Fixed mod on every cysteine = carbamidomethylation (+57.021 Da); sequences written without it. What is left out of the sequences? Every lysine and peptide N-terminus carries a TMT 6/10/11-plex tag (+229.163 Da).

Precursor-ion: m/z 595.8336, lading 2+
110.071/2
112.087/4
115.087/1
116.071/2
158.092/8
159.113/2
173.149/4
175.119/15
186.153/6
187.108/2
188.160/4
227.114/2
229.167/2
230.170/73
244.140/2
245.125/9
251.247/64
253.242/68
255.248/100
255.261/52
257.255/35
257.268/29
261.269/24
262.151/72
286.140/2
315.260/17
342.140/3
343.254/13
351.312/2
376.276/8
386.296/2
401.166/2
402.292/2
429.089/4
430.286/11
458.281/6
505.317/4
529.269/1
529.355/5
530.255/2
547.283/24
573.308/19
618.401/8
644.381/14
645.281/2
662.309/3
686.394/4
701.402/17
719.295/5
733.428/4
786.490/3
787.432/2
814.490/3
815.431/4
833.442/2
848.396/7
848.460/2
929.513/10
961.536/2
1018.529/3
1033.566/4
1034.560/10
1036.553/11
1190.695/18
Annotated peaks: 112.087 is imm. R-NH3 | 158.092 is y1-NH3 | 175.119 is y1 | 230.170 is whole tag | 244.140 is y2-H2O | 245.125 is y2-NH3 | 262.151 is y2 | 286.140 is int. DGL | 315.260 is a1 | 343.254 is b1 | 401.166 is int. DGLD | 402.292 is a2 | 430.286 is b2 | 529.269 is y5-H2O | 529.355 is b3 | 530.255 is y5-NH3 | 547.283 is y5 | 644.381 is b4 | 645.281 is y6-NH3 | 662.309 is y6 | 701.402 is b5 | 786.490 is a6 | 814.490 is b6 | 929.513 is b7
Assignment: ISVDGLDSR
Confidence in the match: 99%
Close rivals: none
Molecular formula: C47[13C]4H88N13[15N]O18
Protein's organism: Cyprinodon variegatus
Precursor neutral mass: 1189.653 Da
Residues the ladder does not order: none

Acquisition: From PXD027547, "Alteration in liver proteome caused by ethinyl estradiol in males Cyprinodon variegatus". Derived from Cyprinodon variegatus. Sample conditions: run type: fraction series; material: liver; sex: male; TMT mix: 5 ethinyl estradiol 100 ng/L pools and 5 solvent control (DMSO) pools; time: 7 days exposure. Digestion: trypsin. Spectrometer: LTQ Orbitrap Elite.